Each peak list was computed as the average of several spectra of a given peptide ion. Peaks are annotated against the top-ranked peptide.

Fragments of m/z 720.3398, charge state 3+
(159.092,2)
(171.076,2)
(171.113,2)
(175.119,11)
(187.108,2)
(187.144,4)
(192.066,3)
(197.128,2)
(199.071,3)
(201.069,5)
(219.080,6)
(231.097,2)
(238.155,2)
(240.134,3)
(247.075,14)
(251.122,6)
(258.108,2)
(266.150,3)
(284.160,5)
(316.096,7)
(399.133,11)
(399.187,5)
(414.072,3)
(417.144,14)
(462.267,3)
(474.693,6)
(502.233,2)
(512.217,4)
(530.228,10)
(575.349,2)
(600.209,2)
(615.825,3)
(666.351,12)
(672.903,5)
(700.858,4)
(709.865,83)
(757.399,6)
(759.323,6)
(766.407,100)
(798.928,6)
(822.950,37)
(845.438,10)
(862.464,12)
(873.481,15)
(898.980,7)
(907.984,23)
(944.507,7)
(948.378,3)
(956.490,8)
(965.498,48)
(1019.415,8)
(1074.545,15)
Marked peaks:
766.407,y14++
709.865,y13++
965.498,y18-H3PO4++
822.950,y15++
907.984,y17-H3PO4++
873.481,y16++
1074.545,y10+
417.144,b4-H3PO4+
247.075,b2+
666.351,y12++
862.464,y8+
175.119,y1+
530.228,b5-H3PO4+
845.438,y8-NH3+
316.096,b3-H3PO4+
219.080,a2+
757.399,y14-H2O++
700.858,y13-H2O++
462.267,y4+
615.825,y11++
414.072,b3+
575.349,y5+
Ranked matches:
* MDS(+79.97)TLISTRPDEGTLSLSR, 98%
Mods: phosphorylation on S3; Molecular formula: C85H148N25O36PS; Explained intensity: 77%

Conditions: Origin (species): Escherichia coli. Fragmentation = HCD.